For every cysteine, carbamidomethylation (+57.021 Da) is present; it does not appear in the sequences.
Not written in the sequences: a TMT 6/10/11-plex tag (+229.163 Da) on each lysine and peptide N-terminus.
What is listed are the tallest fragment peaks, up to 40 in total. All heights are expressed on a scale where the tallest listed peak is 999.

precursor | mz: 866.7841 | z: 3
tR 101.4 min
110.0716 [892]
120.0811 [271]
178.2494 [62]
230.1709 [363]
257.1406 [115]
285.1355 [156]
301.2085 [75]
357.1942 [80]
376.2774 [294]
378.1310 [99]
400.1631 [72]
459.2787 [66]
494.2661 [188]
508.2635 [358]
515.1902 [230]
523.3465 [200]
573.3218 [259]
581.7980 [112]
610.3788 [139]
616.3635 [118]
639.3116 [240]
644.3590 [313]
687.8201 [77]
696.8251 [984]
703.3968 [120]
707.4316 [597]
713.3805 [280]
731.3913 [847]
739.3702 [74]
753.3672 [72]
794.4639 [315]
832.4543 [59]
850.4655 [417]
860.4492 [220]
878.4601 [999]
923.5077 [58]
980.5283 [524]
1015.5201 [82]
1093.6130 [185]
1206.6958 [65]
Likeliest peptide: AGTNASFHFDDLIGESPSFK - 99%
Modifications: only the fixed ones
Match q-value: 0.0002
Taxon: Desulfitobacterium hafniense
Residues whose order the peaks leave open: G2-T3
Marked peaks: [(110.07, "H immonium"), (120.08, "F immonium"), (230.17, "cleaved tag"), (257.14, "internal-FH-28"), (285.14, "internal-FH"), (301.21, "b1"), (376.28, "y1"), (378.13, "internal-FDD"), (400.16, "internal-HFD"), (459.28, "b3"), (508.26, "b8^2"), (515.19, "internal-HFDD"), (523.35, "y2"), (573.32, "b4"), (581.80, "b9^2"), (610.38, "y3"), (616.36, "a5"), (639.31, "b10^2"), (644.36, "b5"), (687.82, "b11-18^2"), (696.83, "b11^2"), (703.40, "a6"), (707.43, "y4"), (713.38, "b6-18"), (731.39, "b6"), (753.37, "b12^2"), (794.46, "y5"), (850.47, "a7"), (860.45, "b7-18"), (878.46, "b7"), (923.51, "y6"), (980.53, "y7"), (1015.52, "b8"), (1093.61, "y8"), (1206.70, "y9")]

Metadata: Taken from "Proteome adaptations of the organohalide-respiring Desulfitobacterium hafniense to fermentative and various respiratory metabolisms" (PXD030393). The sample was obtained from Desulfitobacterium hafniense DCB-2. Recorded for this sample: strain: DCB-2; material: cells; extract: OFF-Gel peptide fraction; fraction: 02. Cleaved with trypsin. Spectra were recorded on Orbitrap Fusion Lumos using HCD fragmentation.